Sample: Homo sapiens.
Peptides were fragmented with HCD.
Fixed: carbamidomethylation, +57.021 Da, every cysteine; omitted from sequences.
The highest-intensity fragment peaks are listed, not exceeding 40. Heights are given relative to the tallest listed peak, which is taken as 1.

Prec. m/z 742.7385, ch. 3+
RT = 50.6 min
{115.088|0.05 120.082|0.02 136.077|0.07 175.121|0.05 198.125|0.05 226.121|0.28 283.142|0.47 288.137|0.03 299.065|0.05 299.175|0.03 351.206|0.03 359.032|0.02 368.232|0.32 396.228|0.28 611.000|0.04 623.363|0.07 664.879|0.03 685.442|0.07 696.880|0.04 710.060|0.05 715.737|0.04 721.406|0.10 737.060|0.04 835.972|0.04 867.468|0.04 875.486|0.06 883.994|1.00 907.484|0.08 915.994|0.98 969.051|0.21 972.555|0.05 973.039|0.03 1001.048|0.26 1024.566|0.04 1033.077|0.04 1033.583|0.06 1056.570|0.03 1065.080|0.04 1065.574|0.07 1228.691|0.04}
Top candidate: PQGIPNNLM[+15.9949]PYVSQVAIGRR, probability 90%
Chemical formula: C97H160N30O28S
Calculated monoisotopic mass: 2225.1739 Da
Mass error: +8.9 ppm
Intensity explained: 88%
Protein: UDP-glucose 4-epimerase (GALE, Q14376)
Species: Homo sapiens
Neutral mass: 2225.194 Da
Order not shown by the fragments: N6-L8, P10-R19
Peak identities:
imm. Y	136.077
y1	175.121
a2	198.125
b2	226.121
b3	283.142
internal QGI	299.175
a4	368.232
b4	396.228
y11++	623.363
y12-CH4SO++	664.879
y12++	696.880
parent-CH4SO+++	721.406
parent-NH3+++	737.060
y15++	867.468
y16-CH4SO++	883.994
y16-NH3++	907.484
y16++	915.994
y18-CH4SO++	969.051
y18++	1001.048
y19-CH4SO++	1033.077
y19-CH4SO++ isotope	1033.583
y19-NH3++	1056.570
y19++	1065.080
y19++ isotope	1065.574
y11-NH3	1228.691